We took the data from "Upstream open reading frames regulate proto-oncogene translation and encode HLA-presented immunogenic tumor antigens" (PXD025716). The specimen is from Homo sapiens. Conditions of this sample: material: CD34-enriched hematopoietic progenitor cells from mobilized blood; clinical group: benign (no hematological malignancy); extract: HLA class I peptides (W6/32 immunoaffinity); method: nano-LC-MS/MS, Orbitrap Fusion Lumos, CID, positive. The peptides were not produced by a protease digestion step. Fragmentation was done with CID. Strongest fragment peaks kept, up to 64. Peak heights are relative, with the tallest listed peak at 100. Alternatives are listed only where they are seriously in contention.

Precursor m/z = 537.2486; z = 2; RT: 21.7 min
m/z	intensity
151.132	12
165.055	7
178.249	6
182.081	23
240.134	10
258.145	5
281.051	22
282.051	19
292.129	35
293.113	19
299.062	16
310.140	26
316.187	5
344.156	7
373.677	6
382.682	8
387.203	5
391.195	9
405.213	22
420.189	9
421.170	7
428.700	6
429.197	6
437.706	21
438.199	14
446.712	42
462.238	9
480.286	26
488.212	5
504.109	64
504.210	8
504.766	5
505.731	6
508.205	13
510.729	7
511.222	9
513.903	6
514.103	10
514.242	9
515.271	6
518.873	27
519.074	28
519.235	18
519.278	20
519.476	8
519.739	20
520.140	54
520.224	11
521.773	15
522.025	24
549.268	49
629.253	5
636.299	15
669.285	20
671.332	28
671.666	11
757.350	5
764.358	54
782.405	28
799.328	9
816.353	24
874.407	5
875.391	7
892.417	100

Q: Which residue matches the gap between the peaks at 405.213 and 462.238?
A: Observed difference: 57.025. Matching residue: glycine (G). Residue mass: 57.021.

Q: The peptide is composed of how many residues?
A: It contains 9 residues.

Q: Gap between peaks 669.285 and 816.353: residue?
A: The residue mass of phenylalanine (F) is 147.068, which matches the gap of 147.068.

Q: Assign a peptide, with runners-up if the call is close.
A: KEFGSSQQY, probability 0.99

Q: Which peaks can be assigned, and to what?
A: {"182.081": "y(1)", "240.134": "b(2)-H2O", "258.145": "b(2)", "292.129": "y(2)-H2O", "293.113": "y(2)-NH3", "310.140": "y(2)", "344.156": "int. SQQ", "373.677": "b(7)-H2O²⁺", "382.682": "b(7)²⁺", "387.203": "b(3)-H2O", "405.213": "b(3)", "420.189": "y(3)-H2O", "421.170": "y(3)-NH3", "437.706": "b(8)-H2O²⁺", "438.199": "y(3)", "446.712": "b(8)²⁺", "462.238": "b(4)", "508.205": "y(4)-NH3", "549.268": "b(5)", "636.299": "b(6)", "669.285": "y(6)", "764.358": "b(7)", "799.328": "y(7)-NH3", "816.353": "y(7)", "874.407": "b(8)-H2O", "875.391": "b(8)-NH3", "892.417": "b(8)"}

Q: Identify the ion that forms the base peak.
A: The ion at m/z 892.417 is b(8), corresponding to the first 8 residues (KEFGSSQQ), charge 1+.

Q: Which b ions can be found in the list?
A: b2, b3, b4, b5, b6, b7 and b8.